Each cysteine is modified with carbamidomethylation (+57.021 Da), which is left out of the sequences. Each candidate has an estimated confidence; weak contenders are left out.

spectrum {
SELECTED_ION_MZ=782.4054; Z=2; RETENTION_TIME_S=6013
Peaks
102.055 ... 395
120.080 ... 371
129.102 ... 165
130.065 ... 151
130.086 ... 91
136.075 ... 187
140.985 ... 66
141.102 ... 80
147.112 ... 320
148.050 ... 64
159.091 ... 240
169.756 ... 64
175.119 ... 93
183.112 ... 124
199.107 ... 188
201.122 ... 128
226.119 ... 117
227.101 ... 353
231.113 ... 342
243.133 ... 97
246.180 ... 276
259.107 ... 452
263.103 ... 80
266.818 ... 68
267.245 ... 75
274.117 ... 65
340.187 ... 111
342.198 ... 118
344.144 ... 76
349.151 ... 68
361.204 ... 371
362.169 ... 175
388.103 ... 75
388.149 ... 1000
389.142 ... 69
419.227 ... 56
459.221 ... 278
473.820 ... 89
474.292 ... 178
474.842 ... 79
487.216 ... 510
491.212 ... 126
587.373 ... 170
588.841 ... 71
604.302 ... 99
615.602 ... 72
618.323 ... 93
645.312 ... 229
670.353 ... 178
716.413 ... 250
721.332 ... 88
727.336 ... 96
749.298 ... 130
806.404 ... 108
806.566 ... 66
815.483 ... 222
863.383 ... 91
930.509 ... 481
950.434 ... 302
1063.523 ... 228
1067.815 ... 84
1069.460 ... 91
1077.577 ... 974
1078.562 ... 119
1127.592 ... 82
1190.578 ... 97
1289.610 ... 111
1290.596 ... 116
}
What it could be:
  (-17.03)-QFEVFDVELLDVK, very likely
Mods: cyclisation to pyroglutamate on the N-terminus
Calculated mass: 1562.7868 Da
Share of listed intensity explained: 59%
Backbone bonds with an ion: 11 of 12
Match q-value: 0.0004
From protein: peptidylprolyl isomerase (AXG93_3678s1060, A0A176W7Y0)
Taxon: Marchantia polymorpha
Residues whose order the peaks leave open: Q1-F2
Peak assignments: imm. E 102.055, imm. F 120.080, y1-H2O+ 129.102, y1-NH3+ 130.086, y1+ 147.112, a2+ 231.113, internal EL 243.133, y2+ 246.180, b2+ 259.107, internal FD 263.103, internal VEL 342.198, internal DVE 344.144, y3+ 361.204, internal VFD 362.169, b3+ 388.149, a4+ 459.221, y4+ 474.292, b4+ 487.216, internal EVFD 491.212, y5+ 587.373, y6+ 716.413, y7+ 815.483, y8+ 930.509, y9+ 1077.577

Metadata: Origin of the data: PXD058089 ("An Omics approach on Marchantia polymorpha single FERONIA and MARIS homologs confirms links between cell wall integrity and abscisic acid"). Sample origin: Marchantia polymorpha. Sample details: run type: fraction series; material: thallus with rhizoids; pooled conditions: Tak-1, Tak-2, Mpfer-1, Mpmri-1; extract: strong cation exchange fractionation; fraction: SCX fraction 7. Cleavage enzyme: trypsin. Acquisition details: instrument Q Exactive Plus, fragmentation HCD.